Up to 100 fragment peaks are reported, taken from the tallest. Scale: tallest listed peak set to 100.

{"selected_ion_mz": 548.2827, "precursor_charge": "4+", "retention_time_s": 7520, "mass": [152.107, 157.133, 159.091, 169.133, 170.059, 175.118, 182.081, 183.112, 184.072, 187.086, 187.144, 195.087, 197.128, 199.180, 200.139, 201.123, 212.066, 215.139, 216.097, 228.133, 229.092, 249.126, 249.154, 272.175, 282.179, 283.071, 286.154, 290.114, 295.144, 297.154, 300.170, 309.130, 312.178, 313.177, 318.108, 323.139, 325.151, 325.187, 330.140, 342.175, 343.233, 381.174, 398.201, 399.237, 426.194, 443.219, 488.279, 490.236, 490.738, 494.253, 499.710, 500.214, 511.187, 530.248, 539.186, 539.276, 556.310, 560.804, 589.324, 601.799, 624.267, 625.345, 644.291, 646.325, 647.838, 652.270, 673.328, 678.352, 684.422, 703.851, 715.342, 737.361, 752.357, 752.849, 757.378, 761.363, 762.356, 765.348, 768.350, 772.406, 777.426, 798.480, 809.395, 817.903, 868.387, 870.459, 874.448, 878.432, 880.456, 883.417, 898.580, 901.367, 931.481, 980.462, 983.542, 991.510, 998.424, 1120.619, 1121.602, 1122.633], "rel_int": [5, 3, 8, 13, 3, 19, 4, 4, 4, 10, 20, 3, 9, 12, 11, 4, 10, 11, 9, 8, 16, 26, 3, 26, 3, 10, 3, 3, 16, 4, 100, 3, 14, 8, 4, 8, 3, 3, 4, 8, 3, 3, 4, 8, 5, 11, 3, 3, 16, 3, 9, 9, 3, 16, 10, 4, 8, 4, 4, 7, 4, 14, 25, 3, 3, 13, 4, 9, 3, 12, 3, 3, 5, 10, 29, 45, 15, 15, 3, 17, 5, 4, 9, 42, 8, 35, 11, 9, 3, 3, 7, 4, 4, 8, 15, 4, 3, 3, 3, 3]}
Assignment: LTNNLLDDNGHIILNSMHR
Conf.: 99%
Mods: none; Chemical formula: C92H152N30O30S; Calculated mass: 2189.1011 Da; Precursor mass error: +0.3 ppm; Explained intensity: 38%; Bonds covered: 14 of 18; Observed mass: 2189.102 Da
Assignments: 175.12 (y1), 187.14 (a2), 197.13 (b2-H2O), 215.14 (b2), 309.13 (NGH internal), 312.18 (y2), 330.14 (TNN internal), 342.18 (NNL internal), 426.19 (b4-NH3), 443.22 (b4), 530.25 (y4), 539.28 (b5-NH3), 556.31 (b5), 560.80 (y9^2), 644.29 (y5), 703.85 (y12^2), 752.36 (y13-H2O^2), 752.85 (y13-NH3^2), 757.38 (y6), 761.36 (y13^2), 809.40 (y14-NH3^2), 817.90 (y14^2), 870.46 (y7), 874.45 (b16^2), 983.54 (y8)

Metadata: This one is from Homo sapiens. Experimental condition: strain: K562; treatment: none (nuclear proteome); extract: nuclear extract, FASP digest; method: label-free, SAX fractionation; fraction: SAX pH 6. Peptides were generated by digestion with trypsin. Method used for fragmentation: HCD.